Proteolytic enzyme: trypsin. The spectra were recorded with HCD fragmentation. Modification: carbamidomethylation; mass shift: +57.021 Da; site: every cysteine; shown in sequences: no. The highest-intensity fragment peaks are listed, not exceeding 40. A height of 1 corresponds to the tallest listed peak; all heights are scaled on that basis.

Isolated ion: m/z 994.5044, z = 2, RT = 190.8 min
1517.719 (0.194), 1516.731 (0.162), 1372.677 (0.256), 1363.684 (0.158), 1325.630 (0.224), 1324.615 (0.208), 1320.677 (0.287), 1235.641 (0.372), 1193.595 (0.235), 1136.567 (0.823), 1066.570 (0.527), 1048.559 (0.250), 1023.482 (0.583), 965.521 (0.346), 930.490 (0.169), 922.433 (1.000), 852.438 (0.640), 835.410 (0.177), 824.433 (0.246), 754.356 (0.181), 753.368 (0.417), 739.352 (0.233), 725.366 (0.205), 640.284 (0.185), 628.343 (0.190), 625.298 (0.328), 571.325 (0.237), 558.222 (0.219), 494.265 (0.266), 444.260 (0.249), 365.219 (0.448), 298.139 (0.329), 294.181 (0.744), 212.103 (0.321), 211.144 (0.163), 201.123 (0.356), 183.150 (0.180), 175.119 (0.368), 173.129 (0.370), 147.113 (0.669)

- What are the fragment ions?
  y1 +K (147.113); y2 +F (294.181); y3 +A (365.219); y4 +E (494.265); y5 +M (625.298); y8 +PAE (922.433); y9 +T (1023.482); y10 +L (1136.567); y11 +V (1235.641); b2 +LP (211.144); b7 (753.368); b8 +V (852.438); b9 +L (965.521); b10 +T (1066.570); b8-17 (835.410); b10-18 (1048.559); a2 (183.150); internal PN (212.103); internal PAE (298.139); internal PAEME (558.222); internal PNFGSH (640.284)

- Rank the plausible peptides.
  LPNFGSHVLTPAEMEAFK
Confidence: 0.99

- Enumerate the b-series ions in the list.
  b2, b7, b8, b9 and b10.